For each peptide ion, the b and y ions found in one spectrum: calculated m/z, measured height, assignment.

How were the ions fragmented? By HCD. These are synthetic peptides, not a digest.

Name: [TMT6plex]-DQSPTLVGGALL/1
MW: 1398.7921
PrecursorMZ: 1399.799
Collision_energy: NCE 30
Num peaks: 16
345.197 8 b1
473.256 11 b2
529.334 2 y6
560.288 30 b3
642.419 1 y7
657.341 2 b4
758.388 17 b5
840.519 11 y9
871.472 53 b6
927.551 2 y10
970.541 100 b7
1027.562 17 b8
1055.609 4 y11
1084.584 17 b9
1155.621 34 b10
1268.705 38 b11

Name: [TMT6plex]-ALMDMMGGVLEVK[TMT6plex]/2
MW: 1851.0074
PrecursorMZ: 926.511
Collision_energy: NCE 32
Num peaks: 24
301.207 43 b1
376.276 69 y1
414.291 45 b2
475.344 48 y2
545.332 27 b3
604.387 29 y3
660.359 100 b4
717.471 32 y4
791.399 34 b5
816.539 6 y5
873.561 14 y6
922.440 31 b6
930.582 42 y7
979.461 13 b7
1036.483 23 b8
1061.623 25 y8
1135.551 31 b9
1192.663 43 y9
1248.635 16 b10
1307.690 20 y10
1377.678 23 b11
1438.731 17 y11
1476.746 16 b12
1551.815 11 y12

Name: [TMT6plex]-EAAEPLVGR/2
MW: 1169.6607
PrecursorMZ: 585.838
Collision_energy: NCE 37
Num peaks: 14
175.119 22 y1
232.140 8 y2
359.213 19 b1
430.250 17 b2
444.293 1 y4
501.287 27 b3
541.346 66 y5
630.330 100 b4
670.388 4 y6
727.382 14 b5
741.425 11 y7
812.462 46 y8
840.466 37 b6
939.535 6 b7

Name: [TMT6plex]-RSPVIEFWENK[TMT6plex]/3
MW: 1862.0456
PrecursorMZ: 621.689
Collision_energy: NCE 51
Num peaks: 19
193.639 17 b1(2+)
237.155 10 b2(2+)
285.682 6 b3(2+)
335.216 27 b4(2+)
376.276 36 y1
386.271 29 b1
391.758 13 b5(2+)
456.279 100 b6(2+)
473.303 16 b2
490.319 35 y2
529.813 1 b7(2+)
570.356 9 b3
619.361 28 y3
669.424 29 b4
782.509 9 b5
805.441 6 y4
911.551 19 b6
952.509 2 y5
1058.620 2 b7

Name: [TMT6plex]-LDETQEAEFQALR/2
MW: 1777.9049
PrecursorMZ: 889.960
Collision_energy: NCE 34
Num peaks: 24
175.119 79 y1
288.203 9 y2
343.254 50 b1
359.240 13 y3
458.281 100 b2
487.299 8 y4
587.324 33 b3
634.367 38 y5
688.371 18 b4
763.410 6 y6
816.430 19 b5
834.447 24 y7
945.473 24 b6
963.489 8 y8
1016.510 14 b7
1091.548 7 y9
1145.552 26 b8
1192.596 14 y10
1292.621 6 b9
1321.638 15 y11
1420.679 3 b10
1436.665 8 y12
1491.716 2 b11
1604.801 1 b12

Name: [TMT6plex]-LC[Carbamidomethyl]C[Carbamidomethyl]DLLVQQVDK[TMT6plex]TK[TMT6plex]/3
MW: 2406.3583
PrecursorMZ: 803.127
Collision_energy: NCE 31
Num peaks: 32
343.254 18 b1
376.276 16 y1
417.794 100 y3(2+)
475.308 9 y4(2+)
477.323 12 y2
503.285 7 b2
524.842 9 y5(2+)
588.871 10 y6(2+)
652.901 18 y7(2+)
663.316 3 b3
702.435 13 y8(2+)
758.977 8 y9(2+)
778.343 33 b4
815.519 23 y10(2+)
834.581 11 y3
873.032 4 y11(2+)
891.427 23 b5
949.608 20 y4
953.048 7 y12(2+)
966.028 9 b12(2+)
1004.511 29 b6
1016.552 8 b13(2+)
1033.063 19 y13(2+)
1048.677 12 y5
1103.579 23 b7
1176.735 10 y6
1231.638 7 b8
1304.794 9 y7
1359.696 4 b9
1403.862 4 y8
1458.765 2 b10
1573.792 17 b11

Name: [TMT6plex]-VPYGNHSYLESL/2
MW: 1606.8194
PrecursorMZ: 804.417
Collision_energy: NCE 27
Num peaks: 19
110.071 1 imm(H)
132.102 2 y1
219.134 3 y2
329.239 26 b1
348.177 3 y3
449.243 10 b6(2+)
461.261 4 y4
492.759 33 b7(2+)
574.290 48 b8(2+)
589.355 2 b3
624.324 3 y5
630.832 57 b9(2+)
695.354 100 b10(2+)
738.870 41 b11(2+)
760.419 8 b5
897.478 12 b6
984.510 6 b7
1147.573 4 b8
1279.595 12 y11

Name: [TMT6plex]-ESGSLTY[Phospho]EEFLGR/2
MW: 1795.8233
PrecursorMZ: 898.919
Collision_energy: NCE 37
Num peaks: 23
175.119 95 y1
232.140 58 y2
345.224 34 y3
359.213 100 b1
446.245 43 b2
492.293 77 y4
503.266 28 b3
590.298 53 b4
621.336 52 y5
703.382 65 b5
750.378 12 y6
804.430 52 b6
993.408 11 y7
1047.460 17 b7
1094.455 21 y8
1176.502 25 b8
1207.539 18 y9
1294.572 12 y10
1305.545 33 b9
1351.593 19 y11
1438.625 26 y12
1452.613 14 b10
1622.719 22 b12

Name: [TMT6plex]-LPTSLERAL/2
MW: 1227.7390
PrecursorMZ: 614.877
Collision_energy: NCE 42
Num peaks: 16
132.102 9 y1
203.139 8 y2
343.254 100 b1
359.240 33 y3
440.307 2 b2
488.283 5 y4
513.811 11 b7(2+)
541.355 8 b3
549.329 2 b8(2+)
601.367 4 y5
628.387 28 b4
688.399 8 y6
741.471 12 b5
789.446 7 y7
870.513 10 b6
886.499 63 y8

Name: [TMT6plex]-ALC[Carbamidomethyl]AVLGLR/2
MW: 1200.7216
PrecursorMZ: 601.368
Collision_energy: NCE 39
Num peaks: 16
175.119 100 y1
288.203 5 y2
301.207 55 b1
345.224 11 y3
414.291 29 b2
458.309 11 y4
557.377 9 y5
574.322 33 b3
628.414 17 y6
645.359 87 b4
744.428 96 b5
788.445 32 y7
857.512 32 b6
901.529 47 y8
914.533 51 b7
1027.617 13 b8